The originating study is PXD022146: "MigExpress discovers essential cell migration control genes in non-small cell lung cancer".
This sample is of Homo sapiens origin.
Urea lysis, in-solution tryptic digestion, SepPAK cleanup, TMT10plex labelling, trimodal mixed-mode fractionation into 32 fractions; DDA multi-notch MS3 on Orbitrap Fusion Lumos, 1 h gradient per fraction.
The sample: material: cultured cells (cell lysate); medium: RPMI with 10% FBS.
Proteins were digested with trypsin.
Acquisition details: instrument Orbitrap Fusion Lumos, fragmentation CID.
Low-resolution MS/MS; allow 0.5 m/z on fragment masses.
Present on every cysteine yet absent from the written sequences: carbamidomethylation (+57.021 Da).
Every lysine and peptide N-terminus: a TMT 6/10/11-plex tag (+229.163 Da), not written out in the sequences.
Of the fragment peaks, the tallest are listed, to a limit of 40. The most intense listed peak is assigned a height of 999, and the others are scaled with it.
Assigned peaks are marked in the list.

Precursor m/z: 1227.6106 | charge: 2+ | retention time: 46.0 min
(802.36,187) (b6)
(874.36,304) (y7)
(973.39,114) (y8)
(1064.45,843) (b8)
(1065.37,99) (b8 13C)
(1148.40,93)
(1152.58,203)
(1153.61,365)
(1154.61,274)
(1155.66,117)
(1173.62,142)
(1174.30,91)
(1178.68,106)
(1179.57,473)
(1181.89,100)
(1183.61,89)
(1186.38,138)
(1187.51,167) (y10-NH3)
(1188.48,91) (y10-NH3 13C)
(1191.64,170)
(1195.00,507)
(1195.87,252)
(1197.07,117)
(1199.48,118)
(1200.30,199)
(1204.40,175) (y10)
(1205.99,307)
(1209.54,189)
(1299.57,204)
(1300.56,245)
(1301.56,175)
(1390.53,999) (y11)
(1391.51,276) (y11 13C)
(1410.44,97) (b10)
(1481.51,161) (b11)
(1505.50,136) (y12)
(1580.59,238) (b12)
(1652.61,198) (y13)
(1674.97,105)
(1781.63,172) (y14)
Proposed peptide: IGSSVEFDWCAVGCIQQLR
Conf.: 0.90
Mass error: +1.3 ppm; Explained intensity: 47%; Backbone bonds with an ion: 8 of 18; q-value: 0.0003; Protein: Multifunctional protein CAD (CAD, P27708); Taxon: Homo sapiens; Order taken from the database: I1-V5, G13-R19